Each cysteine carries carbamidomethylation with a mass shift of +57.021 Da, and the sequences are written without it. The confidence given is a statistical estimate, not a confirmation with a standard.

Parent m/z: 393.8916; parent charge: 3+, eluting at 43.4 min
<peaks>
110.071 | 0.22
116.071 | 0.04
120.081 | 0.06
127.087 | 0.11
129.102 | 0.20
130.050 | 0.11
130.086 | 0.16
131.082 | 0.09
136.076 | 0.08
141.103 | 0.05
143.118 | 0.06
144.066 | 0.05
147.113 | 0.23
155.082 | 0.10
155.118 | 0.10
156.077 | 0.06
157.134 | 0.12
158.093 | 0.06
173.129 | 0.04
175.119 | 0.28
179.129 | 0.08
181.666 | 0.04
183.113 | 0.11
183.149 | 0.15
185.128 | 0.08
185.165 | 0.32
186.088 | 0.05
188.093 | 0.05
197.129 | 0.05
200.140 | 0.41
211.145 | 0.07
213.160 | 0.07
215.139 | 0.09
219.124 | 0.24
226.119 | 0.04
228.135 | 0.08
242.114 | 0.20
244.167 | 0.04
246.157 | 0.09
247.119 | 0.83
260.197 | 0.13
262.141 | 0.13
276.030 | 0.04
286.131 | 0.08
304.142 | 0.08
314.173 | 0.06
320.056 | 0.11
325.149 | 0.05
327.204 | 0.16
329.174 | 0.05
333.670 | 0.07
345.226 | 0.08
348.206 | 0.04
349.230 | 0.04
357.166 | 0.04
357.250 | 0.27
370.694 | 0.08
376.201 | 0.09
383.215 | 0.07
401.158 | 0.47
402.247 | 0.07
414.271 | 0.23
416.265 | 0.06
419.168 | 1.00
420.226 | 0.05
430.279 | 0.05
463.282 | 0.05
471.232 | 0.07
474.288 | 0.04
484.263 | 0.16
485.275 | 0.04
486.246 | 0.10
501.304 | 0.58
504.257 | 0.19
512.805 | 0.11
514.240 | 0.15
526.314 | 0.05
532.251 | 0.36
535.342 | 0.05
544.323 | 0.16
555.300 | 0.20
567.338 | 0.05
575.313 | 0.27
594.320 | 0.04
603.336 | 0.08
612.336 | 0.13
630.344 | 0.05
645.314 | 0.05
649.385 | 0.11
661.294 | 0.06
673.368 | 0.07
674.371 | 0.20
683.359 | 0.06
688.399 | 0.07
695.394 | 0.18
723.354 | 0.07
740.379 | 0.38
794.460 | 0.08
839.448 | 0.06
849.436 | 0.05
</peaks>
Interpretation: NLLVGQATHAR, probability 0.99
Modifications: none; Molecular formula: C50H86N18O15; Cleavages seen: 9 of 10; Organism: Mycobacterium tuberculosis; Measured neutral mass: 1178.653 Da; Order taken from the database: N1-L2
Labelled peaks: [(200.140, "a2"), (740.379, "y7"), (175.119, "y1"), (110.071, "Imm-H"), (555.300, "y5"), (484.263, "y4"), (246.157, "y2"), (228.135, "b2"), (370.694, "y7^2+"), (383.215, "y3"), (723.354, "y7-NH3"), (333.670, "y6-NH3^2+"), (158.093, "y1-NH3"), (839.448, "y8"), (683.359, "y6"), (420.226, "y8^2+")]

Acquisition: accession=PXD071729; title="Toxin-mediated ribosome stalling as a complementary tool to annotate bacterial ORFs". The sample is from Mycobacterium tuberculosis H37Rv. Protein cleavage by trypsin. Instrument for these spectra: Orbitrap Eclipse.